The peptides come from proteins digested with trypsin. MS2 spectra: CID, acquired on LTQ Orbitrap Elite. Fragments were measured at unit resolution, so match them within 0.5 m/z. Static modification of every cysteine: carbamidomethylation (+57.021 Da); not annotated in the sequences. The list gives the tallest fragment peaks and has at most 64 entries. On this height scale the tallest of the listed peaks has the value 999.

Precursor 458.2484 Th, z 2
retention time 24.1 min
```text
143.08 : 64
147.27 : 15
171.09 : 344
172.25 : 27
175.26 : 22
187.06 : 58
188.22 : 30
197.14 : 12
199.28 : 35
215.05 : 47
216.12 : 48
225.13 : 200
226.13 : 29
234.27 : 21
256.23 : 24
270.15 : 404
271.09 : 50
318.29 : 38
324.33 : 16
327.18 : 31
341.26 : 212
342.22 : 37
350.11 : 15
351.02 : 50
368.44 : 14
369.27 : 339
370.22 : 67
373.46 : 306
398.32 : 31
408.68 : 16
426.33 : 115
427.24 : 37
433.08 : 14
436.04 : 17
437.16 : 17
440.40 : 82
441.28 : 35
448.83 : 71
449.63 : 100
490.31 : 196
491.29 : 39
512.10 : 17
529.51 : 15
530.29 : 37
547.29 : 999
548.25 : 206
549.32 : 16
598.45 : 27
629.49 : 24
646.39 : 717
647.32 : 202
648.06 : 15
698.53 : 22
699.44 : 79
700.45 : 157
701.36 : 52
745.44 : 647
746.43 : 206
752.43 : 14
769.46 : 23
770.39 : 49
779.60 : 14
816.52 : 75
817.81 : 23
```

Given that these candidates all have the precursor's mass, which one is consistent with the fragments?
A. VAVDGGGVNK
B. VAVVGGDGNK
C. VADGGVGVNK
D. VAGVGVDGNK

B: VAVVGGDGNK. Matched fragment ions of the b and y series: 9 for A, 16 for B, 7 for C and 11 for D.

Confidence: secure, 99%
Peak annotations: 318.29 y3 | 490.31 y5 | 547.29 y6 | 646.39 y7 | 745.44 y8 | 373.46 y8^2 | 816.52 y9 | 171.09 b2 | 270.15 b3 | 369.27 b4 | 426.33 b5 | 598.45 b7 | 769.46 b9 | 530.29 y6-17 | 143.08 a2 | 341.26 a4 | 398.32 a5 | 370.22 b4 M+1 | 427.24 b5 M+1 | 491.29 y5 M+1 | 548.25 y6 M+1 | 647.32 y7 M+1 | 746.43 y8 M+1